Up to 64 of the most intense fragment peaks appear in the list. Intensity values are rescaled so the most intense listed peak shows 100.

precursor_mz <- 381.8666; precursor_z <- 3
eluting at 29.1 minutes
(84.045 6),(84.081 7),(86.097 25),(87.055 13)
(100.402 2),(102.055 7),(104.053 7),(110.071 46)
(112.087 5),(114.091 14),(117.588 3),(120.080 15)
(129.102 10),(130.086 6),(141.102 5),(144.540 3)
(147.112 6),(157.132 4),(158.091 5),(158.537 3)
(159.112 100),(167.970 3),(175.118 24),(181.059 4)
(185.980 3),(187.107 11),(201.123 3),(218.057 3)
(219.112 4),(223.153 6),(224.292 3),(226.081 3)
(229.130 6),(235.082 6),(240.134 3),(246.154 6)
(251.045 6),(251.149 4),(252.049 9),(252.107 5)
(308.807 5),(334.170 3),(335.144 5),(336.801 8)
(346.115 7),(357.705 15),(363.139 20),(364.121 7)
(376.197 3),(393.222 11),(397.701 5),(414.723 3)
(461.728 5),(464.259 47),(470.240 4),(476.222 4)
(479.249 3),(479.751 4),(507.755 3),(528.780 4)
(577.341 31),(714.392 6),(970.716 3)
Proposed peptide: SVENHLAFAR
Certainty: almost certain
Modified residues: none
Bond coverage: 9 of 9
Species: Nitrospira moscoviensis
Order taken from the database: none
Fragment annotation:
  84.05 immonium E-H2O
  86.10 immonium L/I
  87.06 immonium N
  102.06 immonium E
  110.07 immonium H
  112.09 immonium R-NH3
  120.08 immonium F
  158.09 y(1)-NH3
  159.11 a(2)
  175.12 y(1)
  187.11 b(2)
  219.11 int. AF
  223.15 int. HL-CO
  229.13 y(2)-NH3
  246.15 y(2)
  251.15 int. HL
  252.11 int. NH
  357.71 y(6)++
  393.22 y(3)
  414.72 y(7)++
  464.26 y(4)
  470.24 y(8)-H2O++
  479.25 y(8)++
  479.75 y(8)++ M+1
  528.78 y(9)++
  577.34 y(5)
  714.39 y(6)

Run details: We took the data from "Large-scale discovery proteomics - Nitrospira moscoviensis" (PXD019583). Organism: Nitrospira moscoviensis. Experimental condition: run type: fraction series; strain: M-1; genome: NZ_CP011801.1; material: cells; medium: NOB mineral salts medium with nitrite; setting: membrane bioreactor, steady state; extract: soluble protein fraction, high pH reversed-phase fractionated; fraction: high pH fraction 8. Proteolytic enzyme: trypsin. Spectra were acquired on Q Exactive.